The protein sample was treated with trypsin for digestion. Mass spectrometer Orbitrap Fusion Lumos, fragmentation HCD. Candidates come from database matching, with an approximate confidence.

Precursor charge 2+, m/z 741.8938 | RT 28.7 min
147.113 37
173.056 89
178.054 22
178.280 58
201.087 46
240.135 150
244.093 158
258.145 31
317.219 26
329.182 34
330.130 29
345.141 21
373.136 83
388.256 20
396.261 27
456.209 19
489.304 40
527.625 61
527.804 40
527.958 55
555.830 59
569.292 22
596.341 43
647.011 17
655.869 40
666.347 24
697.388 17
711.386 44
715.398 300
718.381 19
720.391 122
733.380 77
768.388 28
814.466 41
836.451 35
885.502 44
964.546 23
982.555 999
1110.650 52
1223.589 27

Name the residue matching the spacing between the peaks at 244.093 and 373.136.
The spacing comes out at 129.043. That corresponds to glutamate (E), residue mass 129.043.

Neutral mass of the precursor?
1481.773 Da, from (m/z − 1.00728) × 2.

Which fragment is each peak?
y1 = 147.113, b1 = 173.056, int. AE = 201.087, int. EK-H2O = 240.135, b2 = 244.093, int. EK = 258.145, y3 = 317.219, int. AEK = 329.182, a3 = 345.141, b3 = 373.136, y4 = 388.256, int. KPAV = 396.261, int. PETAG = 456.209, y5 = 489.304, y11²⁺ = 555.830, int. PETAGI = 569.292, y13²⁺ = 655.869, y7-H2O = 697.388, y7 = 715.398, parent-NH3²⁺ = 733.380, b7 = 768.388, y8 = 814.466, y9 = 885.502, y10-H2O = 964.546, y10 = 982.555, y11 = 1110.650, b12 = 1223.589

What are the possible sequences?
- [Carbamyl]-EAEKPAVPETAGIK, fairly confident

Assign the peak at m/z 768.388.
The ion b7 accounts for m/z 768.388: the first 7 residues (EAEKPAV), charge 1+.